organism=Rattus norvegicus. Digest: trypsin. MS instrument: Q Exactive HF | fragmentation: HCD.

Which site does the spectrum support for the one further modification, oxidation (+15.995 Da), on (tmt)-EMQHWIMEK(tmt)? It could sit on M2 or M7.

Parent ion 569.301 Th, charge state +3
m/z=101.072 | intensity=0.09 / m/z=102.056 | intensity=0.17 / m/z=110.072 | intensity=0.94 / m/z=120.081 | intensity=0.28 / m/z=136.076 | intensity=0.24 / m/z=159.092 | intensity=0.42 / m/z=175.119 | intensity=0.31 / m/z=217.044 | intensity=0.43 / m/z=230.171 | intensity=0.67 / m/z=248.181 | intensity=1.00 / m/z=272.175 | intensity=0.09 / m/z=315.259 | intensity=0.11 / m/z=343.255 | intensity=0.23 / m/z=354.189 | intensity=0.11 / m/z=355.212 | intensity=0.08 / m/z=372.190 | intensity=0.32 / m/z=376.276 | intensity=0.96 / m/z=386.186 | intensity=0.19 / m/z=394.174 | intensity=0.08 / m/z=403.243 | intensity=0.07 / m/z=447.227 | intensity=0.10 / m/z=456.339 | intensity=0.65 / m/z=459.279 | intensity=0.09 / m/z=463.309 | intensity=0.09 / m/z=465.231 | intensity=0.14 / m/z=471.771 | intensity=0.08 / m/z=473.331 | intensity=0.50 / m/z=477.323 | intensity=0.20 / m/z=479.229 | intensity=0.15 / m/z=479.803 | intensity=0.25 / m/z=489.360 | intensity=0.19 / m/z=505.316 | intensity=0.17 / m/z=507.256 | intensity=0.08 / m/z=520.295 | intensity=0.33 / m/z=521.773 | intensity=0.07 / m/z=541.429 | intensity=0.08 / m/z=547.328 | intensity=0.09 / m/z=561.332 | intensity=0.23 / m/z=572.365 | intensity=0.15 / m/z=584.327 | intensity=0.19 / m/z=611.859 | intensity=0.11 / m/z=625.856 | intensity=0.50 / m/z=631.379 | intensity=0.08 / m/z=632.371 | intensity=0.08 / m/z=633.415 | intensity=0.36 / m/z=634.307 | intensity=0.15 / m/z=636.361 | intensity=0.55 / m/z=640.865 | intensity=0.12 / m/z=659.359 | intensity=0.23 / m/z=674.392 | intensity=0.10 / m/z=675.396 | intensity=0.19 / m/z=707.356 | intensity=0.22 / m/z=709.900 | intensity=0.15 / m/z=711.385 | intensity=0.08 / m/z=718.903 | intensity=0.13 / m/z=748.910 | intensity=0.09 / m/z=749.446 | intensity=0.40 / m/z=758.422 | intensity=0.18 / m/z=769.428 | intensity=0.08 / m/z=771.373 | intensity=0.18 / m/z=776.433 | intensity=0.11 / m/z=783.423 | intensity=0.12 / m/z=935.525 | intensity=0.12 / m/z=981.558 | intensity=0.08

The observation of b4^2 at 386.186, y3 at 636.361 and y4 at 749.446 is consistent with M2 and inconsistent with M7. The site turns out to be M2: (tmt)-EM(ox)QHWIMEK(tmt).

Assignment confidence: confident, 99%
Matched peaks:
| m/z | ion |
|---|---|
| 376.276 | y1 |
| 110.072 | Imm-H |
| 230.171 | tag ion |
| 636.361 | y3 |
| 159.092 | Imm-W |
| 749.446 | y4 |
| 386.186 | b4^2 |
| 771.373 | b4 |
| 505.316 | y2 |
| 102.056 | Imm-E |
| 634.307 | b3 |
| 479.229 | b5^2 |
| 935.525 | y5 |
| 101.072 | Imm-Q |